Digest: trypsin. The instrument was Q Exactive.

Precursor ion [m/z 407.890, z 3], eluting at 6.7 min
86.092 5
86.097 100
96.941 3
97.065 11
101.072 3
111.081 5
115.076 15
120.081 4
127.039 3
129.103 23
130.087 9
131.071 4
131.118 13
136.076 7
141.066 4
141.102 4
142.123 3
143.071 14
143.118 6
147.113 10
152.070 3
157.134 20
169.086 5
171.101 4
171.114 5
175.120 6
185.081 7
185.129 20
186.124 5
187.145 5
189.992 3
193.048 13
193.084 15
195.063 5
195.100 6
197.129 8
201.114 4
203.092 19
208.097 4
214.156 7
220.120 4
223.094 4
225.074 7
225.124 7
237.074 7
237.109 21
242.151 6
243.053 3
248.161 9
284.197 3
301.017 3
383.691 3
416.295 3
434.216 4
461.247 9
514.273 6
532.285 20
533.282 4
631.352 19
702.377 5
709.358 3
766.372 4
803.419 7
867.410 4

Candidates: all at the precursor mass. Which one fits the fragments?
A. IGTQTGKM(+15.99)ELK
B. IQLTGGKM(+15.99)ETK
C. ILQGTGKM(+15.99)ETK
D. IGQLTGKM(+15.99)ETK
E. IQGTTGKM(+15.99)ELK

Option: B; peptide: IQLTGGKM(+15.99)ETK. Matched b and y ions by option: 2 for A, 8 for B, 5 for C, 4 for D and 2 for E.

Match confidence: 0.99
Explained peaks: 86.097 = imm. L/I; 101.072 = imm. Q; 129.103 = y(1)-18; 130.087 = y(1)-17; 147.113 = y(1); 214.156 = a(2); 225.124 = b(2)-17; 242.151 = b(2); 248.161 = y(2); 383.691 = y(7)^2; 434.216 = y(8)^2; 702.377 = y(7)-64; 709.358 = y(6); 766.372 = y(7); 867.410 = y(8)